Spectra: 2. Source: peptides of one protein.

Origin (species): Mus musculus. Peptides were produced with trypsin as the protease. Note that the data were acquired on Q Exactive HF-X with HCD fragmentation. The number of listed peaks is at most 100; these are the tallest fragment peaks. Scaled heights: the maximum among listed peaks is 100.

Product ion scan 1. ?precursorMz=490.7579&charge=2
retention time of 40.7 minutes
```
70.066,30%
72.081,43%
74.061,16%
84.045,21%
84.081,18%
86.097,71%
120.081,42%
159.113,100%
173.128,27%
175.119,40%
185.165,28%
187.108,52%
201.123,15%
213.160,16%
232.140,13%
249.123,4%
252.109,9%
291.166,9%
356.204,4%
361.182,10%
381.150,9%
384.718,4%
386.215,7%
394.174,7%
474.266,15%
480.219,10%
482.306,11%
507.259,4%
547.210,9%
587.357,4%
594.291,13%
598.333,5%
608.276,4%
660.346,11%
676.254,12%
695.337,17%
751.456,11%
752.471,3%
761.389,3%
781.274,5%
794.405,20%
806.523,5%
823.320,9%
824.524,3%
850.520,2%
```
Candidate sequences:
1. SVVTSLCSGK [confident, 99%]
What each peak is:
- 72.081: immonium V
- 74.061: immonium T
- 84.081: immonium K-NH3
- 86.097: immonium L/I
- 159.113: a2
- 173.128: int(VT-CO)
- 187.108: b2
- 201.123: int(VT)
- 291.166: y3
- 394.174: y4
- 507.259: y5
- 594.291: y6
- 695.337: y7
- 794.405: y8
Likely also present: HNEVQTTWLEGR/3 at m/z 490.58, with y1 175.119, y2 232.140, b2 252.109, y3 361.182, b3 381.150, y4 474.266, b4 480.219, b5 608.276, y5 660.346, y6 761.389

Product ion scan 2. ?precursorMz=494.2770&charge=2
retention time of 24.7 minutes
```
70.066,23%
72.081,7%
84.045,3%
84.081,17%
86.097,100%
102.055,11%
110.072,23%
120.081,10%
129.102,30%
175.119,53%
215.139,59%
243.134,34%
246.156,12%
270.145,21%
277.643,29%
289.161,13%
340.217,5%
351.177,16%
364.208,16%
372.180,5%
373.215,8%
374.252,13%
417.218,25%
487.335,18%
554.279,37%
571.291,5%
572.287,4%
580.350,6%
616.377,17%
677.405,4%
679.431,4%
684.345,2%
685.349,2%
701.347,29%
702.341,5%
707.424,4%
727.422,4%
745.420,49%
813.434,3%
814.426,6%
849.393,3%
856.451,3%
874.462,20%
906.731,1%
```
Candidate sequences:
1. LEEELKAR [confident, 99%]
What each peak is:
- 84.045: immonium E-H2O
- 84.081: immonium K-NH3
- 86.097: immonium L/I
- 102.055: immonium E
- 175.119: y1
- 215.139: a2
- 243.134: b2
- 246.156: y2
- 364.208: y6-H2O 2+
- 372.180: b3
- 373.215: y6 2+
- 374.252: y3
- 487.335: y4
- 616.377: y5
- 745.420: y6
- 813.434: b7
- 856.451: y7-H2O
- 874.462: y7
Likely also present: SSLFHQGGR/2 at m/z 494.75, with y3 289.161, y4 417.218, y5 554.279, y6 701.347, y7 814.426

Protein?
Protein regulator of cytokinesis 1 (Prc1, Q99K43).

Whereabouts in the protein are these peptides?
LEEELKAR (402-409), SVVTSLCSGK (522-531).

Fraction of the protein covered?
Coverage by residue: 18 of 603 (3%).